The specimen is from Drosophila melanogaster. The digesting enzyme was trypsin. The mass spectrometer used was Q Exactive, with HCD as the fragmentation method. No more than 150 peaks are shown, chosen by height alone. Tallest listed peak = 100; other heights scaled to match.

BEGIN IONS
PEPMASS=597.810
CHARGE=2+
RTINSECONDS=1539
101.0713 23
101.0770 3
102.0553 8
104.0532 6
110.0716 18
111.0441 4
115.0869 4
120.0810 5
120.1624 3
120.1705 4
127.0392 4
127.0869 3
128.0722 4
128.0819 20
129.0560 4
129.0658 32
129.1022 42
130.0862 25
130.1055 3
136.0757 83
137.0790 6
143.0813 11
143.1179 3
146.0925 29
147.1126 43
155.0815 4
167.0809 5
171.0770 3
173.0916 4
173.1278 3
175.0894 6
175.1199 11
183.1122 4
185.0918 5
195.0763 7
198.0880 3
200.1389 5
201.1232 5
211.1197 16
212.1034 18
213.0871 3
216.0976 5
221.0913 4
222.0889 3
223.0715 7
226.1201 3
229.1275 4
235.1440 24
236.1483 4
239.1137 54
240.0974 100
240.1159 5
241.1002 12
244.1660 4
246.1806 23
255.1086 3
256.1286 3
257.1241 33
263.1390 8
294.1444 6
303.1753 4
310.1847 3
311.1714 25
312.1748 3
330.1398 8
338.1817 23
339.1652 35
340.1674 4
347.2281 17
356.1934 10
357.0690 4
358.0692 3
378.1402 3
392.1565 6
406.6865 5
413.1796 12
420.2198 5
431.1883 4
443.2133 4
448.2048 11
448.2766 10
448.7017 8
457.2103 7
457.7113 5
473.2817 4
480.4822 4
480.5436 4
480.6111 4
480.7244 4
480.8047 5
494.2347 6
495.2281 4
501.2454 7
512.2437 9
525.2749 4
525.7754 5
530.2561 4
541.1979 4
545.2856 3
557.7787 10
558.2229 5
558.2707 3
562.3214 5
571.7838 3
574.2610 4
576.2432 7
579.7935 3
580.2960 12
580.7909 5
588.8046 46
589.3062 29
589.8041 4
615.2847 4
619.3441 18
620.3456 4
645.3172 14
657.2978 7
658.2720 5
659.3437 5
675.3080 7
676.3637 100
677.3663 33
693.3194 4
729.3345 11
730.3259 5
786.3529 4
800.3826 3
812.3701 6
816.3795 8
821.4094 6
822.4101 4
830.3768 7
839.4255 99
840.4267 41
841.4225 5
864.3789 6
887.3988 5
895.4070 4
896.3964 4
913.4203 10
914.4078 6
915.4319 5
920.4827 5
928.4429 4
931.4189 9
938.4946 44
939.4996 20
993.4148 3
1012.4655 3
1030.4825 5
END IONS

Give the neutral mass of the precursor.
Subtract 1.00728 from the m/z and multiply the result by 2: 1193.605 Da.

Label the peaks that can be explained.
240.10 b2-17, 676.36 y7, 839.43 y8, 136.08 immonium Y, 239.11 b2-18, 588.80 precursor-18^2, 938.49 y9, 147.11 y1, 129.10 y1-18, 840.43 y8 13C, 339.17 b3-17, 677.37 y7 13C, 257.12 b2, 589.31 precursor-18^2 13C, 130.09 y1-17, 235.14 int VY-28, 338.18 b3-18, 101.07 a1, 246.18 y2, 939.50 y9 13C, 619.34 y6, 347.23 y3, 241.10 b2-17 13C, 729.33 b7-18, 448.28 y4, 356.19 b3, 931.42 b9-18, 263.14 int VY, 330.14 int GGNT, 830.38 b8-18, 501.25 b4-18, 137.08 immonium Y 13C, 821.41 y8-18, 392.16 int YGGN, 240.12 b2-18 13C, 420.22 y8^2, 201.12 int TV, 659.34 y7-17, 216.10 int NT, 562.32 y5, 841.42 y8 13C2, 920.48 y9-18, 615.28 b6-18, 620.35 y6 13C, 340.17 b3-17 13C, 589.80 precursor-18^2 13C2, 822.41 y8-18 13C, 229.13 a2, 221.09 int YG, 183.11 int TV-18, 236.15 int VY-28 13C, 173.13 int TV-28, 558.27 b5-18, 198.09 int NT-18, 130.11 y1-18 13C

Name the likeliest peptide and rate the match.
QQVYGGNTTVK
Confidence: 99%
Competing matches: nothing close